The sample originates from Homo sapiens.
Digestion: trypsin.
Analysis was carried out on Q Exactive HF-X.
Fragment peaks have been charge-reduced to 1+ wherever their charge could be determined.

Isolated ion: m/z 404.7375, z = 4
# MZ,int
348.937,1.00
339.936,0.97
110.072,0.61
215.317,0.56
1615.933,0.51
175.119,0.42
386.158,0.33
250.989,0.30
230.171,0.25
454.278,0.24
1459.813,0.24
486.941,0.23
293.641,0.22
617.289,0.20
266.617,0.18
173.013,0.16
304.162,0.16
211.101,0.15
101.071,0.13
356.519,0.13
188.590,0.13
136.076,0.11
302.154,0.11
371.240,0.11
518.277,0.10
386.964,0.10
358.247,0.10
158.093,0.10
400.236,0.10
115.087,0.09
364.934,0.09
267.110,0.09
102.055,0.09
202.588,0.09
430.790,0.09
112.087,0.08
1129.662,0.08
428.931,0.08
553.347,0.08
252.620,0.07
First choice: [+229.1629]-QK[+229.1629]QRPSEER
Match confidence: high, 90%
PTMs: a TMT 6/10/11-plex tag on the N-terminus and a TMT 6/10/11-plex tag on K2 | Chemical formula: C62[13C]8H120N20[15N]2O21 | Monoisotopic mass: 1614.9207 Da | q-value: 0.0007
Annotated peaks:
m/z 175.119: y(1)
m/z 304.162: y(2)
m/z 617.289: y(5)
m/z 358.247: b(2) 2+
m/z 158.093: y(1)-NH3
m/z 400.236: parent-H2O 4+
m/z 1615.933: parent
m/z 101.071: imm(Q)
m/z 102.055: imm(E)
m/z 112.087: imm(R-NH3)
m/z 230.171: tag ion